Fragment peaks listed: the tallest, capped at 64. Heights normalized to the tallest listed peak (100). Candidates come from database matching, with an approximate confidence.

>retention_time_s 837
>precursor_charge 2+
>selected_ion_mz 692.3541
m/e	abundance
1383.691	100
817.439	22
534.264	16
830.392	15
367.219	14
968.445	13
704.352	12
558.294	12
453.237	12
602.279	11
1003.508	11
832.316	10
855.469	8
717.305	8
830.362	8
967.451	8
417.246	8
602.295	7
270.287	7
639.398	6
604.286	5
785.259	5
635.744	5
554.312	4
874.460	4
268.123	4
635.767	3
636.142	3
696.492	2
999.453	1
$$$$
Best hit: LFGVHLDSNEPR
Posterior probability: 85%
Other possibilities: n/a
Mods: none; Formula: C61H94N18O19; Theoretical neutral mass: 1382.6943 Da; Precursor error: -0.4 ppm; Matched intensity: 44%; Cleavages seen: 4 of 11; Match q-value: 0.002; Source protein: Cilia- and flagella-associated protein 251 (Cfap251, E9Q743); Residues: 898-909; Precursor neutral mass: 1382.694 Da; Peptide ends: one end was not made by the enzyme; Stretches of unproven order: L1-V4, S8-R12
Peak annotations: 417.25 b4; 554.31 b5; 602.30 y5; 717.31 y6; 830.39 y7; 967.45 y8; 1383.69 prec

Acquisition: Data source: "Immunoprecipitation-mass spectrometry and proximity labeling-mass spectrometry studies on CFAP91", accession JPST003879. The biological material was derived from Mus musculus. The study asks which proteins interact with or lie close to the radial spoke 3 protein CFAP91 in mouse testis and sperm. Testis lysates from wild-type mice and from Cfap91 knockout mice rescued with a CFAP91-BioID2-3xFLAG transgene were immunoprecipitated with anti-FLAG. Sperm from the same genotypes were biotin-labelled and streptavidin pull-downs were analysed by LC-MS/MS. Anti-FLAG immunoprecipitation of testis lysates, or biotin proximity labelling (250 µM biotin, 16 h) of cauda epididymal sperm followed by streptavidin pull-down; nanoLC C18 reversed-phase coupled to a timsTOF Pro, Mascot/SwissProt search, Scaffold quantification. Sample details: method: nanoLC-MS/MS, timsTOF Pro. Protease for the digest: trypsin.